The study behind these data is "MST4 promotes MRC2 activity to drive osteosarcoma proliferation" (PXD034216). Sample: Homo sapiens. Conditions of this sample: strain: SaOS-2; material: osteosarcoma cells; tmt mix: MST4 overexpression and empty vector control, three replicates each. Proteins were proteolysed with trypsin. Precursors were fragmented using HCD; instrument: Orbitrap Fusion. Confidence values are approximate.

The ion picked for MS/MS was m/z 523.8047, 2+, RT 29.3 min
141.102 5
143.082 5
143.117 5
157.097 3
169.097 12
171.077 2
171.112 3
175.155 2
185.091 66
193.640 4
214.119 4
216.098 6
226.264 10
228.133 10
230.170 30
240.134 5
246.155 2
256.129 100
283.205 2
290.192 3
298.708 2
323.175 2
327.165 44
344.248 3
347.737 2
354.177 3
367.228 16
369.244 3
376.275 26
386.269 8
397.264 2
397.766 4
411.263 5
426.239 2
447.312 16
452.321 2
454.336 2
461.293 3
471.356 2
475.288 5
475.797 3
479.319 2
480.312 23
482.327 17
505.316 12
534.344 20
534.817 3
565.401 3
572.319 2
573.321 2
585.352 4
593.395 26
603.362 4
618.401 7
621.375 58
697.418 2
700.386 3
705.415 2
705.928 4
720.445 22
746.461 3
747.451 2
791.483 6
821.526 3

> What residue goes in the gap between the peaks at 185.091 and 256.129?
Delta = 71.038; match: alanine (A) (residue mass 71.037).

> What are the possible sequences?
(ac)-AAAAVSSAK(tmt) (99%)

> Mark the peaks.
143.082 internal AA, 143.117 internal AV-CO, 157.097 a2, 171.112 internal AV, 185.091 b2, 214.119 internal AAA, 228.133 a3, 230.170 cleaved tag, 256.129 b3, 327.165 b4, 376.275 y1, 447.312 y2, 534.344 y3, 603.362 y4-H2O, 621.375 y4, 720.445 y5, 791.483 y6

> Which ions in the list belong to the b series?
b2, b3 and b4.

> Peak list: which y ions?
y1, y2, y3, y4, y5 and y6.